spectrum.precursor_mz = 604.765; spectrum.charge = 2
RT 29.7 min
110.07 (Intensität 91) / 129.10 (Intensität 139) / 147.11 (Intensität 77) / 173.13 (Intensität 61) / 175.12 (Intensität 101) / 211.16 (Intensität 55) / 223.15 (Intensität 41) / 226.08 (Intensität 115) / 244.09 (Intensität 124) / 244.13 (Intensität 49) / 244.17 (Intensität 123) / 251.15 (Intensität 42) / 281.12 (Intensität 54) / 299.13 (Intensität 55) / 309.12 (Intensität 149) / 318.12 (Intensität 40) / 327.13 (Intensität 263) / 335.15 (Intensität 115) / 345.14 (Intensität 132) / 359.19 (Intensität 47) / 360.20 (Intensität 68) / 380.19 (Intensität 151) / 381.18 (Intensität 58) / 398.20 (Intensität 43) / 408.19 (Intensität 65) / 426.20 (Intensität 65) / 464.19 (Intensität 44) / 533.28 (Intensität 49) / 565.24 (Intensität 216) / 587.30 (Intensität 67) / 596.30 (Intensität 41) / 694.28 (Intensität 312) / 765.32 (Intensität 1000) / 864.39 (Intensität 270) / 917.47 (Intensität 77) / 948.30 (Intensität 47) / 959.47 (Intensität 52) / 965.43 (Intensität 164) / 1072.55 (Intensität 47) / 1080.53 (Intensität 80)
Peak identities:
- y6, 765.32
- y5, 694.28
- y7, 864.39
- b3-H2O, 327.13
- y4, 565.24
- y8, 965.43
- b3, 345.14
- b2, 244.09
- b2-H2O, 226.08
- y2, 335.15
- y1, 175.12
- b4-H2O, 426.20
- y3, 464.19
- y2-NH3, 318.12
What it could be:
* ENTVAETEC[Carbamidomethyl]R [99%]
Modifications: carbamidomethylation on C9 | Elemental formula: C46H77N15O21S | Monoisotopic mass: 1207.5139 Da | Bonds covered: 8 of 9

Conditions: In terms of species, the sample is from Homo sapiens. Ion dissociation was performed by HCD.